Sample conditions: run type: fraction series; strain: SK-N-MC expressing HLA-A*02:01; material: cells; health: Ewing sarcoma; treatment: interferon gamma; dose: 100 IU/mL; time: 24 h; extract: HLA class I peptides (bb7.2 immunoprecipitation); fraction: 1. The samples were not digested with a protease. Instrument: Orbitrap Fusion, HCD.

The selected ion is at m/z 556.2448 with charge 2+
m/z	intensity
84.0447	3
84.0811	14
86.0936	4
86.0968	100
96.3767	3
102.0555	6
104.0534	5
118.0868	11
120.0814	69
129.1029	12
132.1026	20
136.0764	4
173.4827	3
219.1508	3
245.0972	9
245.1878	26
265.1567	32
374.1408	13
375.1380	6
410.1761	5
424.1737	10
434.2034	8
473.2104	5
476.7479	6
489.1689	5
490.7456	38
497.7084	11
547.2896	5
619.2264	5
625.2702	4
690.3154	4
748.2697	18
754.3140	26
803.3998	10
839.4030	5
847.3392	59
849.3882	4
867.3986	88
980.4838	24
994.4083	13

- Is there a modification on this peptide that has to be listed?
  Yep: oxidation on M5.

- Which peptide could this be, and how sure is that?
  #1 MQDPM(ox)EVFV - 0.95

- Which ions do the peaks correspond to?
  m/z 118.0868: y1+ +V
m/z 265.1567: y2+ +F
m/z 375.1380: b3+ +MQD
m/z 619.2264: b5+ +PM(ox)
m/z 748.2697: b6+ +E
m/z 847.3392: b7+ +V
m/z 994.4083: b8+ +F
m/z 374.1408: internal PM(ox)E
m/z 473.2104: internal PM(ox)EV
m/z 489.1689: internal DPM(ox)E
m/z 84.0447: immonium E-H2O
m/z 102.0555: immonium E
m/z 104.0534: immonium M
m/z 120.0814: immonium F
Further peaks fit a co-eluting peptide: KM(ox)FSDEILL, 2+, precursor 556.29. Ions: y1+ 132.1026, y2+ 245.1878, b5+ 625.2702, b6+ 754.3140, b7+ 867.3986, b8+ 980.4838